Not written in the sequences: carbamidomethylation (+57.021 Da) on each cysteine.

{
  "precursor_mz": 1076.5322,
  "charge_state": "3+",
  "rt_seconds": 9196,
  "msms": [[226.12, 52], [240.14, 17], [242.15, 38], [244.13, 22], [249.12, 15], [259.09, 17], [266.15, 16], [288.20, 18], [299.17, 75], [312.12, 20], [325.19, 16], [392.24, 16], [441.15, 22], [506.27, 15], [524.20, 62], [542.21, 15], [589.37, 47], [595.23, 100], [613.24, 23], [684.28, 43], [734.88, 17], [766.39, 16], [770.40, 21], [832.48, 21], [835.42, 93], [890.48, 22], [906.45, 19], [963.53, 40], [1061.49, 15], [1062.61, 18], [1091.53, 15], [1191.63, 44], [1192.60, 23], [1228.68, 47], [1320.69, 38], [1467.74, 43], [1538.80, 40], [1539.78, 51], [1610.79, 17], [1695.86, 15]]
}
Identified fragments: {"506.27": "y4", "835.42": "y7 +PMT", "906.45": "y8 +A", "1091.53": "y10 +NA", "1192.60": "y11 +T", "1695.86": "y16", "299.17": "b3 +GQL", "890.48": "b8", "240.14": "int(AAP)"}
ID: GQLFPFSLGSDFHVATFALTNAAPMTPSFR
Reliability: 90%
PTMs: none; Chemical formula: C150H219N37O41S; Explained intensity: 23%; Protein match: Endonuclease domain containing 1 (ENDOD1, A0ABI7XBC2); Residues: 142-171; Taxon: Felis catus; Measured neutral mass: 3226.575 Da; Order not fixed by the main ion series: G1-L3, F4-L8, G9-V14, A15-L19, N21-A22, P24-T26, P27-R30

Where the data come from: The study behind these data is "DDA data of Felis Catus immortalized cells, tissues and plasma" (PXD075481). Biological source: Felis catus. Experimental condition: material: brain tissue; health: healthy. The digesting enzyme was trypsin. MS/MS on Q Exactive HF, fragmentation by HCD.